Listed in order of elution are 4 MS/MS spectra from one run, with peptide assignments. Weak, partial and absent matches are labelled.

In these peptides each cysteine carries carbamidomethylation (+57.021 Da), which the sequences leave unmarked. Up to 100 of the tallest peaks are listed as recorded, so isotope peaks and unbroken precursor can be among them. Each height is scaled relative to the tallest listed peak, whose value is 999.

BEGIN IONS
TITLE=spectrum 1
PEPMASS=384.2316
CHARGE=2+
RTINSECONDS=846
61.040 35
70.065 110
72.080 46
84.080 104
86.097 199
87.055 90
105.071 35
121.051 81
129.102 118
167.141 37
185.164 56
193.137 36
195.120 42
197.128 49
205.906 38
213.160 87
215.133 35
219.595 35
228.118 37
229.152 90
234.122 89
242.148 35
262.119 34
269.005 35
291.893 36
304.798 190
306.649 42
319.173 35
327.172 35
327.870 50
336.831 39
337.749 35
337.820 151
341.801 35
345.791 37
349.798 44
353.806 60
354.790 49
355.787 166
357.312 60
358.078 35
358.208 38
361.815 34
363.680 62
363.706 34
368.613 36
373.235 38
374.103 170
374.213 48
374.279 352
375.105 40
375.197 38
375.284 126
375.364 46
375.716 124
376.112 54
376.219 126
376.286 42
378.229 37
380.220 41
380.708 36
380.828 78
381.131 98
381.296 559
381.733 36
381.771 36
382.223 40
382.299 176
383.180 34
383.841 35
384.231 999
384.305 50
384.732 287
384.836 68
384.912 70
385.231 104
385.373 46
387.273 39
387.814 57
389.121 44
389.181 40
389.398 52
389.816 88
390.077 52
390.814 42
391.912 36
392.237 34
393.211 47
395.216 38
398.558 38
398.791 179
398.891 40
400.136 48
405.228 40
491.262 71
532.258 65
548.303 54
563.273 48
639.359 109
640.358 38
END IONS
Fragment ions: -
Interpretation: unassigned

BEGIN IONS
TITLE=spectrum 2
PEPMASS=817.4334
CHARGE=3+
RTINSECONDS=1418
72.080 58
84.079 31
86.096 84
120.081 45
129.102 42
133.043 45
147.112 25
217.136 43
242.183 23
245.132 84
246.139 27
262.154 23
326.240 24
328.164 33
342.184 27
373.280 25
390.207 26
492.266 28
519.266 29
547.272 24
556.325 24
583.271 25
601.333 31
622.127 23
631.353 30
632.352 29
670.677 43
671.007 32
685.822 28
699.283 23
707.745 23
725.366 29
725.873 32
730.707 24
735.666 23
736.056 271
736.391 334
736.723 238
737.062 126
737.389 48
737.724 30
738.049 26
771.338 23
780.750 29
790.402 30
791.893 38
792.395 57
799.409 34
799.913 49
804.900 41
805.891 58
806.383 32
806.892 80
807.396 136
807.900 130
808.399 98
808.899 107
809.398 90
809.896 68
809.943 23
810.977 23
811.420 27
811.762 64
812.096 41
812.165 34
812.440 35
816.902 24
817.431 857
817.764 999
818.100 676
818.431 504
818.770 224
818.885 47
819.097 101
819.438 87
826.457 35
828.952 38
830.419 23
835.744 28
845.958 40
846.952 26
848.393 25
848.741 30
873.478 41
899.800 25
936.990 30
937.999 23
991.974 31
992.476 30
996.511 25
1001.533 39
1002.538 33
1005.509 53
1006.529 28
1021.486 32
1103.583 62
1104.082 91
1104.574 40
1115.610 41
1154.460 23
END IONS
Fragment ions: 262.154 is y2 +SR | 390.207 is y4 +AG | 631.353 is y6 +IQ | 873.478 is y8 +LE | 1001.533 is y9 +Q | 828.952 is y15^2 | 936.990 is y17^2 +TD | 1005.509 is y18^2 +H | 1103.583 is y20^2 +PV | 736.056 is y20^3 | 245.132 is b2 +LM | 342.184 is b3 +P | 547.272 is b10^2 | 725.366 is b13^2 +DKI | 845.958 is b15^2 +QL | 492.266 is y9-H2O^2 | 996.511 is y18-H2O^2 | 217.136 is a2 | 811.420 is parent-H2O^3 | 811.762 is parent-NH3^3 | 817.431 is parent^3 | 72.080 is immonium V | 86.096 is immonium L/I | 725.873 is b13^2 13C | 736.391 is y20^3 13C | 736.723 is y20^3 13C2 | 737.062 is y20^3 13C3 | 812.096 is parent-NH3^3 13C | 817.764 is parent^3 13C | 818.100 is parent^3 13C2 | 818.431 is parent^3 13C3 | 1002.538 is y9 13C | 1104.082 is y20^2 13C
Interpretation: LMPVHTDADIDKIQLEIQAGSR, very strong, 99%

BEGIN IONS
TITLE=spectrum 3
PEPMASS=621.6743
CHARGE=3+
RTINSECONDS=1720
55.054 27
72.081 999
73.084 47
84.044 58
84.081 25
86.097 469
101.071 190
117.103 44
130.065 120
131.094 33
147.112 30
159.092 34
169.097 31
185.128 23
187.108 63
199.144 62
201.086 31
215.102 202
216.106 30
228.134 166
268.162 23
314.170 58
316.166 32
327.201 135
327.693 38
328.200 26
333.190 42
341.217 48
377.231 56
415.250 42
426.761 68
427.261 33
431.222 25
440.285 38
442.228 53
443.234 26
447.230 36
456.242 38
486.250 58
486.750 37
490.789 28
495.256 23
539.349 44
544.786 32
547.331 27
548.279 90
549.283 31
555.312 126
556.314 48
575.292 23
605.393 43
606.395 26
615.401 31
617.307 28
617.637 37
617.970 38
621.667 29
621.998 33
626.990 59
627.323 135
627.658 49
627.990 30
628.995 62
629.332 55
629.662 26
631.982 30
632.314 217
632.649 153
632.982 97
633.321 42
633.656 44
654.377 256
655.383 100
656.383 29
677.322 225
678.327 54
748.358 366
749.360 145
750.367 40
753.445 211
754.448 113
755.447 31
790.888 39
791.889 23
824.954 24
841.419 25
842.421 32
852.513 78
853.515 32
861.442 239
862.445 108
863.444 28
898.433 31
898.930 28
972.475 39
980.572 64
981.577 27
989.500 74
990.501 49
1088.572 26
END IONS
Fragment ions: -
Interpretation: no reliable match

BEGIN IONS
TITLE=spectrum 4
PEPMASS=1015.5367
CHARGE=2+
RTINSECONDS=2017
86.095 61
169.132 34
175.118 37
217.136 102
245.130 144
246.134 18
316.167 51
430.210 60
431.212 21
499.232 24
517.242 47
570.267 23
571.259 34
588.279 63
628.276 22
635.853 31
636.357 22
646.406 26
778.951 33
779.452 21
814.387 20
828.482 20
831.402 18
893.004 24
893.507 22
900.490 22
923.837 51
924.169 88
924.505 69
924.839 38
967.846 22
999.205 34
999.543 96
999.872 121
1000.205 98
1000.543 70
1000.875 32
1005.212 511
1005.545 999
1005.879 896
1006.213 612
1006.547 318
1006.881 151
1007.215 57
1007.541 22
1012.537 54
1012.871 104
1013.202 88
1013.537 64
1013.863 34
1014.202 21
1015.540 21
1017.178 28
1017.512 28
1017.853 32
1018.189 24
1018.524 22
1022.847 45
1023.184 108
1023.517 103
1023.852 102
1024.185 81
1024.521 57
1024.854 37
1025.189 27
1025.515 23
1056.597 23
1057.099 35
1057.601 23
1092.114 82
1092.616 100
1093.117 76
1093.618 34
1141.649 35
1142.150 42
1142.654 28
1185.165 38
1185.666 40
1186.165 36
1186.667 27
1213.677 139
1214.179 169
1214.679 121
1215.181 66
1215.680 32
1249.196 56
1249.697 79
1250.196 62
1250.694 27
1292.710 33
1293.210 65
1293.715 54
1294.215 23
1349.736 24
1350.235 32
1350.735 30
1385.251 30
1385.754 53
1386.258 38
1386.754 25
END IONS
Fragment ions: 245.130 is b2 +LM | 316.167 is b3 +A | 430.210 is b4 +N | 517.242 is b5 +S | 588.279 is b6 +A | 831.402 is b9 +GSV | 499.232 is b5-H2O | 570.267 is b6-H2O | 571.259 is b6-NH3 | 628.276 is b7-NH3 | 217.136 is a2 | 86.095 is immonium L/I | 246.134 is b2 13C | 431.212 is b4 13C
Interpretation: LMANSAGSVADLVEVGIRVE, moderate, 80%; or other, very weak, 20%

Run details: The digestion used trypsin. For these spectra the fragmentation method was CID.